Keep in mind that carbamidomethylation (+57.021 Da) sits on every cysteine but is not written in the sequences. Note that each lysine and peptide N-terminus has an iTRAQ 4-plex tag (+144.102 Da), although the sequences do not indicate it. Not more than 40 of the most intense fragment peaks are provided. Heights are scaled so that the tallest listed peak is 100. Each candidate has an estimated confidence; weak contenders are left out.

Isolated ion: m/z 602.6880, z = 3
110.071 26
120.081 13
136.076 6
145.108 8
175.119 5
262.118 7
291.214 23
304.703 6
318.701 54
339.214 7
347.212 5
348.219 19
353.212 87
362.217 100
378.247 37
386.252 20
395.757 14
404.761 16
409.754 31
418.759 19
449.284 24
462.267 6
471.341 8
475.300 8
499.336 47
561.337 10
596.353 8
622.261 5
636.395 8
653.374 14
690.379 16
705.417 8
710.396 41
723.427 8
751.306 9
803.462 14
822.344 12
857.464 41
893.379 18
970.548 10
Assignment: IGAIHSLIFGGFASK
Confidence: confident
PTMs: only the fixed ones | Bonds covered: 12 of 14 | Source protein: Acyl-CoA synthetase short-chain family member 3, mitochondrial (Acss3, Q14DH7) | Protein positions: 186-200 | Species: Mus musculus | Neutral mass: 1805.042 Da | Stretches of unproven order: I1-A3
Fragment assignments:
110.071 26 imm(H)
120.081 13 imm(F)
136.076 6 ?
145.108 8 intact tag
175.119 5 ?
262.118 7 int. FGG
291.214 23 y1
304.703 6 ?
318.701 54 b5++
339.214 7 ?
347.212 5 ?
348.219 19 ?
353.212 87 b6-H2O++
362.217 100 b6++
378.247 37 y2
386.252 20 b3
395.757 14 ?
404.761 16 ?
409.754 31 b7-H2O++
418.759 19 b7++
449.284 24 y3
462.267 6 ?
471.341 8 a4
475.300 8 b8++
499.336 47 b4
561.337 10 ?
596.353 8 y4
622.261 5 ?
636.395 8 b5
653.374 14 y5
690.379 16 ?
705.417 8 b6-H2O
710.396 41 y6
723.427 8 b6
751.306 9 ?
803.462 14 ?
822.344 12 ?
857.464 41 y7
893.379 18 ?
970.548 10 y8

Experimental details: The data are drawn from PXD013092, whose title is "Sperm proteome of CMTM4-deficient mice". Taxonomy: Mus musculus. Conditions of this sample: material: sperm; itraq mix: Cmtm4 knockout and wild type. The enzyme used for digestion was trypsin. Instrument used: Q Exactive.